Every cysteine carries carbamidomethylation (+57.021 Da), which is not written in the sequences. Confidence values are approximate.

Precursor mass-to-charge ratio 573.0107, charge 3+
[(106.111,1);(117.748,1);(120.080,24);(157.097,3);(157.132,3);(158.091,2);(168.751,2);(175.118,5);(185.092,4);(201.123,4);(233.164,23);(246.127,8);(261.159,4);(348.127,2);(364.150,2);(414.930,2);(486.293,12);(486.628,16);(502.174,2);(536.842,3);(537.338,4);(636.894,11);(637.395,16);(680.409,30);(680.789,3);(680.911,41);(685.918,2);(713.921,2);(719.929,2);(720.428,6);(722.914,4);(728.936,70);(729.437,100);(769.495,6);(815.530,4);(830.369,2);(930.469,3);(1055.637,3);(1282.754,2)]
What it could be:
1. FLPSSLFRPLLLSAR - 0.90
Mods: none | Calculated monoisotopic mass: 1716.0087 Da | Precursor error: +0.9 ppm | Matched intensity: 89% | Bond coverage: 6 of 14 | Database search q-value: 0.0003 | Source protein: IgA-specific metalloendopeptidase (TGME49_226950, S8EXR9) | Position in protein: 954-968 | Protein's organism: Toxoplasma gondii
Identified fragments:
| m/z | ion |
|---|---|
| 175.12 | y1 |
| 769.50 | y7 |
| 536.84 | y9^2+ |
| 636.89 | y11^2+ |
| 680.41 | y12^2+ |
| 728.94 | y13^2+ |
| 486.29 | y13^3+ |
| 261.16 | b2 |
| 158.09 | y1-NH3 |
| 1055.64 | y9-NH3 |
| 719.93 | y13-H2O^2+ |
| 720.43 | y13-NH3^2+ |
| 233.16 | a2 |
| 157.10 | PS-CO internal |
| 185.09 | PS internal |
| 201.12 | SL internal |
| 120.08 | imm(F) |
| 486.63 | y13^3+ isotope |
| 637.40 | y11^2+ isotope |
| 680.91 | y12^2+ isotope |
| 729.44 | y13^2+ isotope |

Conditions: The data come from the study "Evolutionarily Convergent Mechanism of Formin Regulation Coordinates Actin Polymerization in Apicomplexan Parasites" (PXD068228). In terms of species, the sample is from Toxoplasma gondii ME49. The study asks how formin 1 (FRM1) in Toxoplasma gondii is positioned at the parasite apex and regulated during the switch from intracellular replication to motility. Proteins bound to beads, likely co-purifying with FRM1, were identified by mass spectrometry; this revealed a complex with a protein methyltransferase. Conditions of this sample: strain: ME49; extract: in-gel tryptic digest. The peptides result from digestion with trypsin. Spectra were acquired on Orbitrap Eclipse.